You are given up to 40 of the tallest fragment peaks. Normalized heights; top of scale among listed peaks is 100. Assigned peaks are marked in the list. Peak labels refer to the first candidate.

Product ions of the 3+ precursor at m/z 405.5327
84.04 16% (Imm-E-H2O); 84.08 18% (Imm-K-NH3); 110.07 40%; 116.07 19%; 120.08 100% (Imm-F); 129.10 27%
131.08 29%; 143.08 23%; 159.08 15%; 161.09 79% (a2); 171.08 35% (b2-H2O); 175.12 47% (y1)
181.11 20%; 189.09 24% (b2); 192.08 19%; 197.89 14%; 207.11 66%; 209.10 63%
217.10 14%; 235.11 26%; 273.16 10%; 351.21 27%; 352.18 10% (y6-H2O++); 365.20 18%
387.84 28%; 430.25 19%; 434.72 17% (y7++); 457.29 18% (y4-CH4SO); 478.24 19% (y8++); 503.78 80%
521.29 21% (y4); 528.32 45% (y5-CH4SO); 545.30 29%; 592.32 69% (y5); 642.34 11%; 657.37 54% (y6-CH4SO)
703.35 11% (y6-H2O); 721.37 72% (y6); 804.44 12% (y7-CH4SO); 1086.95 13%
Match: TSASFEAAM[Oxidation]KR
Assignment confidence: 0.99
Alternatives: none in contention
PTMs: oxidation on M9
Calculated monoisotopic mass: 1213.5761 Da
Precursor error: +0.1 ppm
Matched intensity: 52%
Bond coverage: 7 of 10
Protein match: Pyrimidine-specific carbamoyl phosphate synthase-aspartate carbamoyl transferase (SMACR_00930, A0A8S8ZWV7)
Measured neutral mass: 1213.576 Da
Residues whose order the peaks leave open: T1-S2, A8-K10

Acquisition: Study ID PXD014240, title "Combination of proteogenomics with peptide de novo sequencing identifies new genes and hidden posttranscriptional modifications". The biological material was derived from Sordaria macrospora. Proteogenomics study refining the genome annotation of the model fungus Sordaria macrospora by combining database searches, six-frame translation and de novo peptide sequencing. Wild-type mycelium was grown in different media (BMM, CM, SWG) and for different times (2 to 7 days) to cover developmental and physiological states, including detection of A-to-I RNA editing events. Experimental condition: strain: R19027 (wild type); genotype: wild type; genome: PRJNA391581; material: mycelium; time: 7 days; medium: BMM liquid medium; method: trypsin digestion, pH 8. Digestion: trypsin.